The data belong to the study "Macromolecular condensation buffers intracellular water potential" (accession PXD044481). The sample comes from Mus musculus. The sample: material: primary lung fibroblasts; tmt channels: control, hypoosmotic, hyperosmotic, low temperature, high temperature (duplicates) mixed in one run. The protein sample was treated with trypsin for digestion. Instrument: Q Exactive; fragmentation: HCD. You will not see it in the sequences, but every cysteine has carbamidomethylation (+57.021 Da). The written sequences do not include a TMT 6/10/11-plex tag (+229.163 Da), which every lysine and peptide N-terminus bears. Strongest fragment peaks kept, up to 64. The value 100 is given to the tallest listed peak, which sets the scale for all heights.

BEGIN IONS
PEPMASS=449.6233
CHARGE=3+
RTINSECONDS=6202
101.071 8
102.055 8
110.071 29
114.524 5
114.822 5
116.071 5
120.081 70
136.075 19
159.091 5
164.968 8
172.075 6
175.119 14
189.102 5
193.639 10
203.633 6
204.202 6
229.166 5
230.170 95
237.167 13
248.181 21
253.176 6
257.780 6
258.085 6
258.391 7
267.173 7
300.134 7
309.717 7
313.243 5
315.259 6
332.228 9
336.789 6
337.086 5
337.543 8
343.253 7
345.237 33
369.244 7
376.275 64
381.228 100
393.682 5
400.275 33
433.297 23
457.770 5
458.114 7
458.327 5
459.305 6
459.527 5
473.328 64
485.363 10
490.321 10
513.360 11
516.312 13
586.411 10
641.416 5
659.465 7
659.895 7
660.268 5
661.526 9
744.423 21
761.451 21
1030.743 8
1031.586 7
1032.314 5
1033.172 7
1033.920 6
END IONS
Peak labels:
120.081 → imm(F)
193.639 → b1++
230.170 → intact tag
237.167 → y2++
376.275 → y1
381.228 → b4++
473.328 → y2
586.411 → y3
744.423 → b4-NH3
761.451 → b4
Suggested sequence: RIFDLPK
Confidence: 0.90
Alternatives: none in contention
Mods: only the fixed ones
Elemental formula: C58[13C]8H109N13[15N]2O14
Calculated monoisotopic mass: 1345.8488 Da
Matched intensity: 49%
Cleavages seen: 4 of 6
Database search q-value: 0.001
Residues whose order the peaks leave open: I2-D4